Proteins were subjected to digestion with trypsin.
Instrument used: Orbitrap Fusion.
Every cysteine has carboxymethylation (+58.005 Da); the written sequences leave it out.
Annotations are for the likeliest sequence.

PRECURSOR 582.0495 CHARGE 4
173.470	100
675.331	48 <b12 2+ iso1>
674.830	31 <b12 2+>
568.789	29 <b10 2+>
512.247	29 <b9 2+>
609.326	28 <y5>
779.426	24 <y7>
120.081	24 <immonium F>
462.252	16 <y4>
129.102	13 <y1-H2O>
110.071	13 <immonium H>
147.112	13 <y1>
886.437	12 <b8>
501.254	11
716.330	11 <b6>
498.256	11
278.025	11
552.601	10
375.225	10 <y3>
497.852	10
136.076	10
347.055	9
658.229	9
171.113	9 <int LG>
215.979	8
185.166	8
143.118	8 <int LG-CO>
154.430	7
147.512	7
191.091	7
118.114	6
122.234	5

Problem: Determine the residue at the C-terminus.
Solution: Lysine [K].

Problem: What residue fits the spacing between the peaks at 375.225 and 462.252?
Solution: The gap equals 87.027 and corresponds to serine (S), which has a residue mass of 87.032.

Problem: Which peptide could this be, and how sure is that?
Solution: DREVTDLGHLPDPTGIFSLDK [very high, 99%]

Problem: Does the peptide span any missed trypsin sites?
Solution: 1 (after R2).

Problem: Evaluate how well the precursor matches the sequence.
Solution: m/z calculated: 582.0485. Resulting error: +1.7 ppm.

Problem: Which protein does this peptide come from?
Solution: Nik-related protein kinase (NRK, Q7Z2Y5), residues 9 to 29.

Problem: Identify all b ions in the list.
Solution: b6, b8, b9, b10 and b12.